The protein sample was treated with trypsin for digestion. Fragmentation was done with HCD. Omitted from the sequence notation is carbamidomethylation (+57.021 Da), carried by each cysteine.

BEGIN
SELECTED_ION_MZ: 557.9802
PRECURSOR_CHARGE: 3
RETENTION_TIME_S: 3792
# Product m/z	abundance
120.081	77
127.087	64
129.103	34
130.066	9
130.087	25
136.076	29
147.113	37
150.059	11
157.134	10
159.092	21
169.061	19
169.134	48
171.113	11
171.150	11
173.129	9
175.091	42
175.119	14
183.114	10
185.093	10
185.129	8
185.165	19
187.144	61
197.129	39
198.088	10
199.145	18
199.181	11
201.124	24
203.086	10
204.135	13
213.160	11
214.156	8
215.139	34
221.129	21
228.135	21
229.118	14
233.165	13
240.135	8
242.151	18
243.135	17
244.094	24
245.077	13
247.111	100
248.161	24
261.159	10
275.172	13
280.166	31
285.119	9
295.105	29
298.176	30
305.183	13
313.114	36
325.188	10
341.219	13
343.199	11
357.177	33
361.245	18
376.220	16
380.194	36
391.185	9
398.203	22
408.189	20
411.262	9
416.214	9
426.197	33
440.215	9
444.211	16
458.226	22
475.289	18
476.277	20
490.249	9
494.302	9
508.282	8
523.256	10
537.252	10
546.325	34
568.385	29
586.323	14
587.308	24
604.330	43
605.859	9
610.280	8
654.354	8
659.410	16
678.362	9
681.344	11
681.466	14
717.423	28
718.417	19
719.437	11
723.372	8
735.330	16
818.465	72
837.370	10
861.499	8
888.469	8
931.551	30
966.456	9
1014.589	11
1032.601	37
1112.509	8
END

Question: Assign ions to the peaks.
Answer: 147.113 [y1 +K]; 248.161 [y2 +T]; 361.245 [y3 +L]; 476.277 [y4 +D]; 604.330 [y5 +Q]; 717.423 [y6 +I]; 818.465 [y7 +T]; 931.551 [y8 +L]; 1032.601 [y9 +T]; 244.094 [b3 +EGG]; 444.211 [b5 +SI]; 129.103 [y1-H2O]; 130.087 [y1-NH3]; 586.323 [y5-H2O]; 587.308 [y5-NH3]; 1014.589 [y9-H2O]; 508.282 [y9-NH3++]; 605.859 [y11-H2O++]; 169.061 [b2-H2O]; 313.114 [b4-H2O]; 426.197 [b5-H2O]; 523.256 [b6-H2O]; 723.372 [b8-H2O]; 416.214 [a5]; 280.166 [internal SIP-H2O]; 298.176 [internal SIP]; 325.188 [internal TIQ-H2O]; 343.199 [internal TIQ]; 357.177 [internal IQD]; 411.262 [internal IPVT]; 458.226 [internal TIQD]

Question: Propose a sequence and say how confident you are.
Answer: EGGSIPVTLTIQDLTK - firm

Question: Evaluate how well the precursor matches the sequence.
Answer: By calculation the m/z is 557.9770, which means an error of +5.8 ppm.